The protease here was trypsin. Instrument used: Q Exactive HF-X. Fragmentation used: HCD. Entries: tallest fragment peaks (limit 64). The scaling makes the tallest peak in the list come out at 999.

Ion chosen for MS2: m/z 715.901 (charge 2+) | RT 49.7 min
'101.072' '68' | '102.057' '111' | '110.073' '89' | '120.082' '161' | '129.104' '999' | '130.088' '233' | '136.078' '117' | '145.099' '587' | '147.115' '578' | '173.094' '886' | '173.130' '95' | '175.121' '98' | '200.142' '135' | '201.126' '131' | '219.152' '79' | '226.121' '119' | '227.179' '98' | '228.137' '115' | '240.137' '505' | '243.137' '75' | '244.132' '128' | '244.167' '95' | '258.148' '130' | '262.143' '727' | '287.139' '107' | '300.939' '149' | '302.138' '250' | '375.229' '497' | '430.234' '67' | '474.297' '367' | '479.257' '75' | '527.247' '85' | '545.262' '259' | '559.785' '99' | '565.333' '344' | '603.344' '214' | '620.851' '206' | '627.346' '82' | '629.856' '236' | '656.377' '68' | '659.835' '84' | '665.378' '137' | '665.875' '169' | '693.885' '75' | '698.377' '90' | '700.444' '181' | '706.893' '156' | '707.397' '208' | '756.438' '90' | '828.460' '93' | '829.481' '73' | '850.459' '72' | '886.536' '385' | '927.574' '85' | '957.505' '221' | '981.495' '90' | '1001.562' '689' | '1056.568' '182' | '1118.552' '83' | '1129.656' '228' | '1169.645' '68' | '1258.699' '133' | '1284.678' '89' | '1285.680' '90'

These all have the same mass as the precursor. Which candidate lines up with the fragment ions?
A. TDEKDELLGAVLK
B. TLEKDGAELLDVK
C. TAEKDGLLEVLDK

Choose C, TAEKDGLLEVLDK. Totals of matched b and y ions: 3 for A, 6 for B and 22 for C.

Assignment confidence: near certain
Identified fragments: 147.12 [y(1)], 262.14 [y(2)], 375.23 [y(3)], 474.30 [y(4)], 603.34 [y(5)], 886.54 [y(8)], 1001.56 [y(9)], 1129.66 [y(10)], 565.33 [y(10)^2], 1258.70 [y(11)], 629.86 [y(11)^2], 665.38 [y(12)^2], 173.09 [b(2)], 302.14 [b(3)], 430.23 [b(4)], 545.26 [b(5)], 828.46 [b(8)], 957.51 [b(9)], 479.26 [b(9)^2], 1056.57 [b(10)], 1169.65 [b(11)], 1284.68 [b(12)], 129.10 [y(1)-18], 130.09 [y(1)-17], 244.13 [y(2)-18], 620.85 [y(11)-18^2], 656.38 [y(12)-18^2], 527.25 [b(5)-18], 145.10 [a(2)], 706.89 [p-18^2], 227.18 [internal LL], 240.14 [internal EK-18], 243.14 [internal LE], 258.15 [internal EK], 102.06 [imm(E)], 665.88 [y(12)^2 M+1], 707.40 [p-18^2 M+1], 1285.68 [b(12) M+1]